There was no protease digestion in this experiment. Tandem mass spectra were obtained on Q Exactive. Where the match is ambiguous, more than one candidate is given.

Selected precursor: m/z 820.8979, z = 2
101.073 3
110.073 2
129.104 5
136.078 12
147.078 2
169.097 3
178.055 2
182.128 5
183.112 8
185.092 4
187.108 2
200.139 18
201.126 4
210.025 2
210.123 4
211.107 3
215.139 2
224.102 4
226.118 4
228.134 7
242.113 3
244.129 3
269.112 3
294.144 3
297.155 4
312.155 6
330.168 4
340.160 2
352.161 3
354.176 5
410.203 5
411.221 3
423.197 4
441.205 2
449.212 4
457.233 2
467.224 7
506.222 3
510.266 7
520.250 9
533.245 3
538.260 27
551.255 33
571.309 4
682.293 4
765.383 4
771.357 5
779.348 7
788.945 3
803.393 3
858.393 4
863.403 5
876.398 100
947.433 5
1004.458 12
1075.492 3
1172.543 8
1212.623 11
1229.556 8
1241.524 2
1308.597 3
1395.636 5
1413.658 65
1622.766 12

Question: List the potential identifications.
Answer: QVPSGPAGAPPMPGGPHS
ID confidence: 90%
Could also be: VQPSGPAGAPPMPGGPHS, probability 5%
These differ by one swap of neighbours.

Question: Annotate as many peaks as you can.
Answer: 876.40 y9, 1413.66 y16, 551.26 y6, 200.14 a2, 1004.46 y11, 1229.56 y14, 1172.54 y13, 779.35 y8, 467.22 PSGPAG internal, 228.13 b2, 410.20 PSGPA internal, 1395.64 y16-H2O, 947.43 y10, 858.39 y9-H2O, 210.12 b2-H2O, 682.29 y7, 226.12 GPA internal, 224.10 PSG-H2O internal, 765.38 b9, 297.16 PAGA internal, 185.09 PS internal, 242.11 PSG internal, 1075.49 y12, 533.25 y6-H2O, 169.10 PA internal, 211.11 b2-NH3, 340.16 y3, 110.07 H immonium